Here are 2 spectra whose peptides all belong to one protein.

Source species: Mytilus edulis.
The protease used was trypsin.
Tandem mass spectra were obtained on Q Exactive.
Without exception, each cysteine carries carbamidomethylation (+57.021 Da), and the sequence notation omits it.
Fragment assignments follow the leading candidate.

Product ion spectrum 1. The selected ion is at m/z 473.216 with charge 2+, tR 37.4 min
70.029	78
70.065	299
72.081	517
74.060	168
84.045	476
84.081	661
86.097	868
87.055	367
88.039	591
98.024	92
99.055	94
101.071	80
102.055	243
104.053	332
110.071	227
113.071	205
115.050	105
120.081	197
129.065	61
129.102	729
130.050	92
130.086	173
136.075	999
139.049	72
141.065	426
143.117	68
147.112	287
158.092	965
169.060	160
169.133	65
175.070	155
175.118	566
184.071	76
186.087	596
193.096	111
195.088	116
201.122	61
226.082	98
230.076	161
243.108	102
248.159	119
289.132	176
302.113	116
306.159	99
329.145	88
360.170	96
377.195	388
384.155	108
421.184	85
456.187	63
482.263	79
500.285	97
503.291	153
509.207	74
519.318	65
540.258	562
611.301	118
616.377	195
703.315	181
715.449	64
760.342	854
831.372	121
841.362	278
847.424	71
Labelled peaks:
175.118 y1 +R
306.159 y2 +M
377.195 y3 +A
540.258 y4 +Y
703.315 y5 +Y
760.342 y6 +G
831.372 y7 +A
186.087 b2 +NA
243.108 b3 +G
289.132 y2-NH3
360.170 y3-NH3
169.060 b2-NH3
226.082 b3-NH3
87.055 a1
158.092 a2
101.071 internal AG-CO
129.065 internal AG
384.155 internal GYY
104.053 M immonium
136.075 Y immonium
Proposed peptide: NAGYYAMR [0.99]

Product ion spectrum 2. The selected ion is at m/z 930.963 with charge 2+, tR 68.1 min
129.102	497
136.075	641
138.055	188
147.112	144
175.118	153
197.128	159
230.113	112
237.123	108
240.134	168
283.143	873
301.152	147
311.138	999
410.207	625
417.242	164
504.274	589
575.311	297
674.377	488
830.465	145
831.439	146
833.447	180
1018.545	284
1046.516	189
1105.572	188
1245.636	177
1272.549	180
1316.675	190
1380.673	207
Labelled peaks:
147.112 y1 +K
417.242 y5
504.274 y6 +S
575.311 y7 +A
674.377 y8 +V
830.465 y10 +GV
1018.545 y12 +ST
1105.572 y13 +S
1380.673 y16 +AGM[+15.9949]
311.138 b2 +YF
410.207 b3 +V
129.102 y1-H2O
1245.636 y15-CH4SO
1316.675 y16-CH4SO
283.143 a2
136.075 Y immonium
Proposed peptide: YFVAAGM[+15.9949]SSTGVVASGGVGK [0.99]

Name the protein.
PDPR (MEDL_41293, A0A8S3T426).

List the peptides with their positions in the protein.
YFVAAGMSSTGVVASGGVGK (248-267), NAGYYAMR (374-381).

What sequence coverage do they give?
Out of 547 residues, 28; that is 5%.